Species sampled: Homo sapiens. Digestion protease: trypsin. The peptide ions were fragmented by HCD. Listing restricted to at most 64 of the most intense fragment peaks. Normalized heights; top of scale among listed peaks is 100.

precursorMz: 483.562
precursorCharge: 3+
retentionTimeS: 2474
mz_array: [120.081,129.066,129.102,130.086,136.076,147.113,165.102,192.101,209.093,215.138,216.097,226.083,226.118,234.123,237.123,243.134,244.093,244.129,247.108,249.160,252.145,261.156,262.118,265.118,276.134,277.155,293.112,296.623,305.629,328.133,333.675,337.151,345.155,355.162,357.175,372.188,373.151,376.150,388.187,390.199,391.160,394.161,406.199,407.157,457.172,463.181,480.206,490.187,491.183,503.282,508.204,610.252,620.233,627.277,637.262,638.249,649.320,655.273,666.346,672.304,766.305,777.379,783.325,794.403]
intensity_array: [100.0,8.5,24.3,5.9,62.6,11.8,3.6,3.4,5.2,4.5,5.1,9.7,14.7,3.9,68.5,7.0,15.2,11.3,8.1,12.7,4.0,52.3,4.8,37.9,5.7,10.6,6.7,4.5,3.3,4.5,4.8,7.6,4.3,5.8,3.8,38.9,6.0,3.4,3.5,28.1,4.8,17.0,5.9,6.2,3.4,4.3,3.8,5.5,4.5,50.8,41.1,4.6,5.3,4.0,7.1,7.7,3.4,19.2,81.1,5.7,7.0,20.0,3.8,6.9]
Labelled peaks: {"imm F": 120.081, "y1-H2O": 129.102, "y1-NH3": 130.086, "imm Y": 136.076, "y1": 147.113, "int(LE-CO)": 215.138, "int(EN-CO)": 216.097, "int(EN-H2O)": 226.083, "int(NF-CO)": 234.123, "a2": 237.123, "int(LE)": 243.134, "int(EN)": 244.093, "y2-NH3": 244.129, "b2-H2O": 247.108, "int(YL-CO)": 249.160, "y4²⁺": 252.145, "y2": 261.156, "int(NF)": 262.118, "b2": 265.118, "int(FQ)": 276.134, "int(YL)": 277.155, "int(YE)": 293.112, "y5²⁺": 333.675, "int(LEN)": 357.175, "y3-H2O": 372.188, "int(ENF-H2O)": 373.151, "b3-H2O": 376.150, "int(YLE-H2O)": 388.187, "y3": 390.199, "int(ENF)": 391.160, "b3": 394.161, "int(YLE)": 406.199, "int(YEN)": 407.157, "a4": 480.206, "y4": 503.282, "b4": 508.204, "a5": 627.277, "b5-H2O": 637.262, "b5-NH3": 638.249, "y5-NH3": 649.320, "b5": 655.273, "y5": 666.346, "b6-NH3": 766.305, "y6-NH3": 777.379, "b6": 783.325, "y6": 794.403}
First choice: TYENFQYLENK (prob. 0.99)
Modified residues: none | Chemical formula: C66H93N15O22 | Protein: C-type lectin domain family 10 member A (CLEC10A, Q8IUN9) | Position in protein: 4-14 | Organism: Homo sapiens | Order not shown by the fragments: T1-Y2